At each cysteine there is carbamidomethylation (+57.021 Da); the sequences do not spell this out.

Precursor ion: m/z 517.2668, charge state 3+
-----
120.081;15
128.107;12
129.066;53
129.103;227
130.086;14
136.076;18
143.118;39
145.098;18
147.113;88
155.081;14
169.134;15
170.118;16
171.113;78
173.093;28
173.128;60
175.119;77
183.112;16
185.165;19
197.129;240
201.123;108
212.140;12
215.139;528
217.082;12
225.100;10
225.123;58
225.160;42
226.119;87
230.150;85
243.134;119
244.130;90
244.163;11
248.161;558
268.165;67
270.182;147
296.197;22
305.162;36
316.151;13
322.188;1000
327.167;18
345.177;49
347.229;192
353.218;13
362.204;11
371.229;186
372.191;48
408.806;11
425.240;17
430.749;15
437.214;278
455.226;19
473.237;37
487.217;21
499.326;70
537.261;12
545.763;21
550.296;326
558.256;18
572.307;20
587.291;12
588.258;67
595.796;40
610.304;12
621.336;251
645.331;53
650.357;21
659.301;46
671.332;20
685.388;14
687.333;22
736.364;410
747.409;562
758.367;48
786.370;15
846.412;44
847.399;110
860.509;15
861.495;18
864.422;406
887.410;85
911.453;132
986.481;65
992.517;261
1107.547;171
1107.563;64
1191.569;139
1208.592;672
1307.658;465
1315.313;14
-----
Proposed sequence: EIVTDKQDALDFR
Assignment confidence: almost certain
PTMs: none
Molecular formula: C67H108N18O24
Monoisotopic mass: 1548.7784 Da
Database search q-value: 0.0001
Species: Trichoplusia ni
Order not fixed by the main ion series: E1-I2
Identified fragments: 120.081 -> immonium F, 173.128 -> internal VT-CO, 175.119 -> y1, 183.112 -> internal VT-H2O, 201.123 -> internal VT, 215.139 -> a2, 217.082 -> internal TD, 225.123 -> b2-H2O, 243.134 -> b2, 244.130 -> internal DK, 305.162 -> y2-NH3, 316.151 -> internal VTD, 322.188 -> y2, 327.167 -> internal TDK-H2O, 345.177 -> internal TDK, 372.191 -> internal DKQ, 425.240 -> b4-H2O, 437.214 -> y3, 473.237 -> internal TDKQ, 487.217 -> internal DKQD, 545.763 -> y9-NH3++, 550.296 -> y4, 595.796 -> y10-H2O++, 621.336 -> y5, 645.331 -> y11-H2O++, 736.364 -> y6, 846.412 -> y7-H2O, 847.399 -> y7-NH3, 864.422 -> y7, 911.453 -> b8-H2O, 992.517 -> y8, 1107.547 -> y9, 1191.569 -> y10-NH3, 1208.592 -> y10, 1307.658 -> y11

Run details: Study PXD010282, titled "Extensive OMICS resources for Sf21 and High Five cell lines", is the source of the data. Species listed for the study: Spodoptera frugiperda and Trichoplusia ni. The sample: strain: High Five; material: cells; extract: tryptic peptides, high pH reversed-phase prefractionated; method: MaxQuant Andromeda peak list, HCD FTMS. Enzyme: trypsin. Fragment peaks have been charge-reduced to 1+ wherever their charge could be determined.